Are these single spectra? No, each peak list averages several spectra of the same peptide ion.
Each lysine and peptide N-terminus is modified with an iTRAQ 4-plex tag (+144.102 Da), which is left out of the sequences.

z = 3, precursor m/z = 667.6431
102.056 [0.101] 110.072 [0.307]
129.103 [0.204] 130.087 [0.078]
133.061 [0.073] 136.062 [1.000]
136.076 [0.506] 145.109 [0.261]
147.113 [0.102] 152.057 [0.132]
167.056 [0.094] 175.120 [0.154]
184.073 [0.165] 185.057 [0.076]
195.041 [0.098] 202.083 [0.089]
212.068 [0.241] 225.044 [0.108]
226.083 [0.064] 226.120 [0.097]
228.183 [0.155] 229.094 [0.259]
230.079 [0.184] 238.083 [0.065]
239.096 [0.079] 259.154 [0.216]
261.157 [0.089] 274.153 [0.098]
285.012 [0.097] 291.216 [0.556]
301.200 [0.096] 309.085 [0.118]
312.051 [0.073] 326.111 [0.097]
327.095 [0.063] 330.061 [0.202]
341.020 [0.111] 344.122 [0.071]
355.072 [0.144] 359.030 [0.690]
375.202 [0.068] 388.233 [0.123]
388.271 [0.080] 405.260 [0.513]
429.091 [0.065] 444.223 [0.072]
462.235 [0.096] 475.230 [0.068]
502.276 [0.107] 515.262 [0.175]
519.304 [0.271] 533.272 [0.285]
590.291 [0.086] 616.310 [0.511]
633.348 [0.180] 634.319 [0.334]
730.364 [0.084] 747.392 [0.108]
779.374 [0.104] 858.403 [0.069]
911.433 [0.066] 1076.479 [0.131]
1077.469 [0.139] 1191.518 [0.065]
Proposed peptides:
1. ETSATYNDNNNNNNK (confidence 99%)
Theoretical neutral mass: 1999.9075 Da
Backbone bonds with an ion: 11 of 14
Stretches of unproven order: Y6-N7, D8-N10
Assigned peaks:
291.22,y1
405.26,y2
616.31,b5-H2O
136.08,imm. Y
634.32,b5
533.27,b4
519.30,y3
145.11,intact tag
633.35,y4
515.26,b4-H2O
388.23,y2-NH3
747.39,y5
502.28,y3-NH3
779.37,b6-H2O
102.06,imm. E
274.15,b1
462.24,b3
730.36,y5-NH3
444.22,b3-H2O
344.12,int NDN
375.20,b2
911.43,b7

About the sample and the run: Sample: Plasmodium falciparum. The technique used to fragment the peptides was HCD.